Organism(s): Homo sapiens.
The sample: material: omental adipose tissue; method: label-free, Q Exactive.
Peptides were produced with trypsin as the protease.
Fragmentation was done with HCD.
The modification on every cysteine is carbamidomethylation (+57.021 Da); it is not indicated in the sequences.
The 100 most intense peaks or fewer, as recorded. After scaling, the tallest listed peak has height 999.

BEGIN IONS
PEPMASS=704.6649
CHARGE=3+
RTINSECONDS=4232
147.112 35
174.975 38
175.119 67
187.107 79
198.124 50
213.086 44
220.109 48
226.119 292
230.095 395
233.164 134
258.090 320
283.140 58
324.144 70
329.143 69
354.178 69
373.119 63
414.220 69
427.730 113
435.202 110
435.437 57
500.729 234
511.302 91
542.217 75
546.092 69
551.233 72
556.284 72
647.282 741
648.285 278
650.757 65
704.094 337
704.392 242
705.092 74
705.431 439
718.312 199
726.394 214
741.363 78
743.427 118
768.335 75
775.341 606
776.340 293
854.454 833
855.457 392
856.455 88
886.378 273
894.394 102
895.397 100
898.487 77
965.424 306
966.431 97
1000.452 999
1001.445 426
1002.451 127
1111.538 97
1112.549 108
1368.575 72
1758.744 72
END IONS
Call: FLIHSQQPCPQGAPDCQK isolated at M+1, probability 0.90
Modified residues: only the fixed ones
Matched intensity: 68%
Bond coverage: 9 of 17
Source protein: Multimerin-2 (MMRN2, Q9H8L6)
Neutral mass: 2110.973 Da (M+1 peak)
Peak assignments:
  1000.452 y_9
  854.454 b_7
  647.282 y_5
  775.341 y_7
  230.095 int. PC-CO
  855.457 b_7+i
  258.090 int. PC
  776.340 y_7+i
  226.119 int. QP
  648.285 y_5+i
  886.378 y_8-NH3
  500.729 y_9²⁺
  726.394 b_6
  718.312 y_6
  233.164 a_2
  427.730 b_7²⁺
  435.202 y_3
  1112.549 b_9+i
  1111.538 b_9
  511.302 b_4
  856.455 b_7+2i
  1368.575 y_12-NH3
  324.144 y_5²⁺
  354.178 int. QQP
  373.119 int. PDC
  283.140 int. PQG
  198.124 int. QP-CO
  213.086 int. PD
  147.112 y_1